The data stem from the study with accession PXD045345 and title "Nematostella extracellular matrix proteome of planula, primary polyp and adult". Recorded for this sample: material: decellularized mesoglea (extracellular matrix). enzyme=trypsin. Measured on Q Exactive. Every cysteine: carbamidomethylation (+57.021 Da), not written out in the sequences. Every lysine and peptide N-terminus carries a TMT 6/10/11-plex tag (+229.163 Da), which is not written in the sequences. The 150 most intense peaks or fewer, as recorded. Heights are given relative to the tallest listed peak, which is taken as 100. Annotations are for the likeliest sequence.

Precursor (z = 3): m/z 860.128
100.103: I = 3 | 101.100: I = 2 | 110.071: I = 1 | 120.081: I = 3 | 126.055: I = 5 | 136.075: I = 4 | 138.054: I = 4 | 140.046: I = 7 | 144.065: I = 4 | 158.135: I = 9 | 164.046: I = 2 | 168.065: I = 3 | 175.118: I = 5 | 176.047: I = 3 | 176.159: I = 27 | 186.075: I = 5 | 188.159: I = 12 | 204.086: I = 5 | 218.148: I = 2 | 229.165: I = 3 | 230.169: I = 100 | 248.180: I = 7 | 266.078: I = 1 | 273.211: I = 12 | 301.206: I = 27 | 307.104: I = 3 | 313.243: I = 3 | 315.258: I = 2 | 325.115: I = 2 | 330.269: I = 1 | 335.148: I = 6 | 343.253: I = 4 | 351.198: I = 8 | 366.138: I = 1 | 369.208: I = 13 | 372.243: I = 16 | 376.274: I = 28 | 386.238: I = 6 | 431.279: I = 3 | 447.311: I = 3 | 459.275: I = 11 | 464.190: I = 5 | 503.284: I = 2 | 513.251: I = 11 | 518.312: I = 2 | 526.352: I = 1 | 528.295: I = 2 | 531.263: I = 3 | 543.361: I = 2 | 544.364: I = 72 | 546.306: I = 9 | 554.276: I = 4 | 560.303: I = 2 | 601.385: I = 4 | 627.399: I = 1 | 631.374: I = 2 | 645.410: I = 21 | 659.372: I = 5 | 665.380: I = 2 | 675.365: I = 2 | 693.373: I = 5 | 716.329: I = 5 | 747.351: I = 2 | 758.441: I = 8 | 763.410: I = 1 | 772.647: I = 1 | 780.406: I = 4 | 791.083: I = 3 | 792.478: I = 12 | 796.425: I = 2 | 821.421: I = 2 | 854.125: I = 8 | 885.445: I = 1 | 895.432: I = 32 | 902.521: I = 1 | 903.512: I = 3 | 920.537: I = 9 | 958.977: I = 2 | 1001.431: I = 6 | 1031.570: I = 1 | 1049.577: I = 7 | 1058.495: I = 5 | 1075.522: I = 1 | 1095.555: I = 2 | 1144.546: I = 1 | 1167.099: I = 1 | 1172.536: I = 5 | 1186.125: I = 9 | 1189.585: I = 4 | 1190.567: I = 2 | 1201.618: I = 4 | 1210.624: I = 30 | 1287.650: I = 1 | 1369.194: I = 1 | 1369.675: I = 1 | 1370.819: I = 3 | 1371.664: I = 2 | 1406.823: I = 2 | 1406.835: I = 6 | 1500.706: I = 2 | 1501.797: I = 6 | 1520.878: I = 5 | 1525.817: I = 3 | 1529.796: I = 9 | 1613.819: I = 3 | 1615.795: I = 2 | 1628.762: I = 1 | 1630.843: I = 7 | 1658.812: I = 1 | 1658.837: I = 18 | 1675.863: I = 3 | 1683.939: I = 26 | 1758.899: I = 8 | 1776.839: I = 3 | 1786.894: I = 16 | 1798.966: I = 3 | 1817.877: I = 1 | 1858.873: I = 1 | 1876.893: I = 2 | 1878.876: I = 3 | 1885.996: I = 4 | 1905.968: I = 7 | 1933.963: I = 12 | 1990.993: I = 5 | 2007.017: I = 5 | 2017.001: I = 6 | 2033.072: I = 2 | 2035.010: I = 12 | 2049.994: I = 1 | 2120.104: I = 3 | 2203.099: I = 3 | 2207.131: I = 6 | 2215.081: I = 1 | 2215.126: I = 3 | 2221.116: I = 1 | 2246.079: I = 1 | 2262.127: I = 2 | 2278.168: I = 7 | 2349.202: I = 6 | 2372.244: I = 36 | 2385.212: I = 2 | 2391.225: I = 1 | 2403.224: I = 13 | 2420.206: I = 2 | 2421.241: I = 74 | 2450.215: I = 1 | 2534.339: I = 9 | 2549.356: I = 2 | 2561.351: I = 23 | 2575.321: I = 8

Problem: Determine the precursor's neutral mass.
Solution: 2577.362 Da, where the mass equals 3 times (m/z − 1.00728).

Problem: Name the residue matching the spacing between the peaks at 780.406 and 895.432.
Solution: A difference of 115.026 is observed; it matches aspartate (D), residue mass 115.027.

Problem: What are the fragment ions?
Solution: 376.274 y1 +K, 447.311 y2 +A, 544.364 y3 +P, 645.410 y4 +T, 792.478 y5 +F, 920.537 y6 +Q, 1049.577 y7 +E, 1406.835 y8 +K, 1520.878 y9 +N, 1683.939 y10 +Y, 1798.966 y11 +D, 1885.996 y12 +S, 2033.072 y13 +F, 2120.104 y14 +S, 2207.131 y15 +S, 2278.168 y16 +A, 301.206 b1 +A, 372.243 b2 +A, 459.275 b3 +S, 546.306 b4 +S, 693.373 b5 +F, 780.406 b6 +S, 895.432 b7 +D, 1058.495 b8 +Y, 1172.536 b9 +N, 1529.796 b10 +K, 1658.837 b11 +E, 1786.894 b12 +Q, 1933.963 b13 +F, 2035.010 b14 +T, 2203.099 b16 +PA, 526.352 y3-18, 627.399 y4-18, 902.521 y6-18, 903.512 y6-17, 1031.570 y7-18, 1095.555 y15-17^2+, 528.295 b4-18, 675.365 b5-18, 885.445 b12-17^2+, 958.977 b13-17^2+, 2017.001 b14-18, 273.211 a1, 431.279 a3, 518.312 a4, 665.380 a5, 1144.546 a9, 1501.797 a10, 1630.843 a11, 1758.899 a12, 1905.968 a13, 2007.017 a14, 854.125 parent-18^3+, 120.081 Imm-F, 136.075 Imm-Y, 230.169 intact tag

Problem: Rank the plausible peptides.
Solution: {"AASSFSDYNKEQFTPAK": "secure"}